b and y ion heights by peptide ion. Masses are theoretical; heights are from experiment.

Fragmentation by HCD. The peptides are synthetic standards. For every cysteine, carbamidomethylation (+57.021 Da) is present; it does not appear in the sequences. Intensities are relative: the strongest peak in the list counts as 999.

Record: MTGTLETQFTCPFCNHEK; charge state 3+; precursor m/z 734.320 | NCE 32
{147.113, 80} <y(1)>; {207.111, 100} <y(3)^2>; {233.095, 360} <b(2)>; {276.155, 60} <y(2)>; {290.117, 30} <b(3)>; {391.165, 80} <b(4)>; {413.214, 140} <y(3)>; {466.208, 220} <y(7)^2>
{504.249, 30} <b(5)>; {527.257, 140} <y(4)>; {546.224, 100} <y(8)^2>; {596.747, 30} <y(9)^2>; {633.291, 50} <b(6)>; {670.282, 100} <y(10)^2>; {687.288, 190} <y(5)>; {784.835, 120} <y(12)^2>
{834.356, 120} <y(6)>; {849.356, 80} <y(13)^2>; {862.398, 50} <b(8)>; {905.898, 60} <y(14)^2>; {931.409, 999} <y(7)>; {956.422, 20} <y(15)^2>; {984.933, 70} <y(16)^2>; {1009.466, 30} <b(9)>
{1035.456, 50} <y(17)^2>; {1091.440, 320} <y(8)>; {1192.487, 340} <y(9)>; {1339.556, 240} <y(10)>; {1467.614, 40} <y(11)>; {1568.662, 60} <y(12)>; {1697.705, 30} <y(13)>

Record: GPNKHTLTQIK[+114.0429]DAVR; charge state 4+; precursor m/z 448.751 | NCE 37
{155.081, 60} <b(2)>; {175.119, 280} <y(1)>; {267.643, 30} <b(5)^2>; {269.124, 20} <b(3)>; {274.187, 110} <y(2)>; {318.167, 60} <b(6)^2>; {345.224, 490} <y(3)>; {374.709, 60} <b(7)^2>
{397.219, 50} <b(4)>; {408.240, 20} <y(6)^2>; {420.242, 20} <y(10)^3>; {425.233, 110} <b(8)^2>; {460.251, 999} <y(4)>; {489.262, 140} <b(9)^2>; {534.278, 40} <b(5)>; {545.804, 50} <b(10)^2>
{635.326, 80} <b(6)>; {702.389, 160} <y(5)>; {748.410, 60} <b(7)>; {815.473, 50} <y(6)>; {849.458, 40} <b(8)>; {943.532, 10} <y(7)>; {977.516, 50} <b(9)>; {1044.580, 20} <y(8)>

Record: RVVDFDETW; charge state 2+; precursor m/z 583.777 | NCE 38
{205.097, 559} <y(1)>; {256.177, 40} <b(2)>; {306.145, 230} <y(2)>; {355.245, 80} <b(3)>; {470.272, 639} <b(4)>; {617.341, 150} <b(5)>; {732.367, 999} <b(6)>; {861.410, 539} <b(7)>
{962.458, 140} <b(8)>

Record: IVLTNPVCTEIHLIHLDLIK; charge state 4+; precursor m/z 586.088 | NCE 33
{147.113, 200} <y(1)>; {187.144, 120} <y(3)^2>; {213.160, 589} <b(2)>; {260.197, 110} <y(2)>; {326.244, 110} <b(3)>; {373.281, 130} <y(3)>; {427.292, 50} <b(4)>; {482.813, 10} <y(8)^2>
{488.308, 100} <y(4)>; {541.334, 360} <b(5)>; {551.343, 130} <y(9)^2>; {601.006, 370} <y(15)^3>; {607.885, 120} <y(10)^2>; {638.387, 70} <b(6)>; {639.021, 40} <y(16)^3>; {672.406, 30} <y(11)^2>
{722.930, 240} <y(12)^2>; {738.451, 260} <y(6)>; {802.945, 999} <y(13)^2>; {851.535, 220} <y(7)>; {852.479, 190} <y(14)^2>; {901.006, 529} <y(15)^2>; {958.027, 110} <y(16)^2>; {964.619, 140} <y(8)>
{1101.678, 230} <y(9)>; {1214.762, 70} <y(10)>; {1343.805, 20} <y(11)>; {1604.883, 20} <y(13)>

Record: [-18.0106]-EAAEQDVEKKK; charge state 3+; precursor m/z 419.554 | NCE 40
{147.113, 859} <y(1)>; {183.076, 689} <b(2)>; {202.155, 30} <y(3)^2>; {254.114, 110} <b(3)>; {266.676, 20} <y(4)^2>; {275.208, 999} <y(2)>; {316.211, 290} <y(5)^2>; {373.724, 170} <y(6)^2>
{383.156, 30} <b(4)>; {403.303, 809} <y(3)>; {437.753, 110} <y(7)^2>; {502.275, 100} <y(8)^2>; {532.345, 699} <y(4)>; {537.793, 90} <y(9)^2>; {631.414, 420} <y(5)>; {746.441, 589} <y(6)>
{874.499, 130} <y(7)>; {1003.542, 30} <y(8)>

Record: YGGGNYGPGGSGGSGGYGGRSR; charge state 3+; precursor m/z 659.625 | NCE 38
{175.119, 70} <y(1)>; {221.092, 140} <b(2)>; {278.114, 80} <b(3)>; {335.135, 80} <b(4)>; {449.178, 60} <b(5)>; {505.742, 60} <y(11)^2>; {532.295, 40} <y(5)>; {549.258, 80} <y(12)^2>
{577.768, 140} <y(13)^2>; {606.279, 230} <y(14)^2>; {654.806, 649} <y(15)^2>; {683.316, 999} <y(16)^2>; {764.848, 220} <y(17)^2>; {821.869, 50} <y(18)^2>; {850.380, 90} <y(19)^2>; {878.891, 90} <y(20)^2>
{907.402, 190} <y(21)^2>

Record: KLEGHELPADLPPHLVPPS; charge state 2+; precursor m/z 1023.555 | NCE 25
{203.103, 40} <y(2)>; {300.155, 759} <y(3)>; {399.224, 30} <y(4)>; {565.309, 20} <b(5)>; {650.848, 10} <b(12)^2>; {694.352, 20} <b(6)>; {767.904, 110} <b(14)^2>; {807.436, 90} <b(7)>
{824.446, 270} <b(15)^2>; {843.472, 80} <y(8)>; {873.981, 999} <b(16)^2>; {922.507, 60} <b(17)^2>; {956.556, 60} <y(9)>; {971.033, 10} <b(18)^2>; {1090.553, 120} <b(10)>; {1203.637, 90} <b(11)>
{1239.673, 40} <y(12)>

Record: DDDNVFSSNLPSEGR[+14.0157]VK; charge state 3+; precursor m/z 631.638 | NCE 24
{231.061, 60} <b(2)>; {346.088, 40} <b(3)>; {393.727, 60} <y(7)^2>; {460.131, 90} <b(4)>; {550.807, 60} <y(10)^2>; {559.199, 130} <b(5)>; {594.323, 230} <y(11)^2>; {667.857, 999} <y(12)^2>
{706.268, 10} <b(6)>; {717.391, 160} <y(13)^2>; {774.412, 110} <y(14)^2>; {786.447, 120} <y(7)>; {831.926, 140} <y(15)^2>

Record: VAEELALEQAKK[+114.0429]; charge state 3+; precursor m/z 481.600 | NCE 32
{171.113, 979} <b(2)>; {261.156, 390} <y(1)>; {294.677, 20} <y(4)^2>; {300.155, 240} <b(3)>; {359.198, 20} <y(5)^2>; {389.251, 619} <y(2)>; {415.740, 90} <y(6)^2>; {429.198, 220} <b(4)>
{451.259, 70} <y(7)^2>; {460.288, 729} <y(3)>; {507.801, 30} <y(8)^2>; {542.282, 180} <b(5)>; {572.322, 130} <y(9)^2>; {588.346, 579} <y(4)>; {613.319, 290} <b(6)>; {636.843, 10} <y(10)^2>
{672.362, 30} <y(11)^2>; {717.389, 999} <y(5)>; {726.403, 50} <b(7)>; {830.473, 749} <y(6)>; {901.510, 669} <y(7)>; {1014.594, 160} <y(8)>; {1143.637, 40} <y(9)>

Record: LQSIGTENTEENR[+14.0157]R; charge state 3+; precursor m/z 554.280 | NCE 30
{242.150, 100} <b(2)>; {329.182, 20} <b(3)>; {466.731, 30} <y(7)^2>; {531.252, 10} <y(8)^2>; {581.776, 30} <y(9)^2>; {610.287, 220} <y(10)^2>; {666.829, 120} <y(11)^2>; {710.345, 999} <y(12)^2>
{774.374, 80} <y(13)^2>